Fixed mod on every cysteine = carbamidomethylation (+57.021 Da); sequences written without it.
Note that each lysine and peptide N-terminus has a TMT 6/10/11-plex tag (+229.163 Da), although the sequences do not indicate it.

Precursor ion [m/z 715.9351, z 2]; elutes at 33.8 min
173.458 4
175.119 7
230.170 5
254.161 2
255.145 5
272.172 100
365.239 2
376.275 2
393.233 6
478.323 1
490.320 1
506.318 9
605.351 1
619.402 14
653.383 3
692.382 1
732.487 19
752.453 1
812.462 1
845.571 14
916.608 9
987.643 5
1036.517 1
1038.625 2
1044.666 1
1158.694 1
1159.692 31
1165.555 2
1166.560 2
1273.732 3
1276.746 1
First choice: YLLLLAAGDPR (almost certain)
Mods: only the fixed ones
Share of listed intensity explained: 91%
Backbone bonds with an ion: 10 of 10
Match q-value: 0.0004
Species: Homo sapiens
Precursor neutral mass: 1429.856 Da
Stretches of unproven order: none
Peak assignments: 175.119 is y1, 272.172 is y2, 812.462 is y8, 1038.625 is y10, 393.233 is b1, 506.318 is b2, 619.402 is b3, 732.487 is b4, 845.571 is b5, 916.608 is b6, 987.643 is b7, 1044.666 is b8, 1159.692 is b9, 254.161 is y2-H2O, 255.145 is y2-NH3, 365.239 is a1, 478.323 is a2, 230.170 is intact tag

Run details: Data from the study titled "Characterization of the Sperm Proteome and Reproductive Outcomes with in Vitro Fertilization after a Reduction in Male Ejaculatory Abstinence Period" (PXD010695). The sample is from Homo sapiens. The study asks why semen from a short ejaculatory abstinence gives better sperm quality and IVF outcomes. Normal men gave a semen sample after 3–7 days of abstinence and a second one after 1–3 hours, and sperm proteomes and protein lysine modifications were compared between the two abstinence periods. Sample details: material: sperm from semen; clinical group: normal. Proteins were subjected to digestion with trypsin. MS2 spectra: HCD, acquired on Orbitrap Fusion.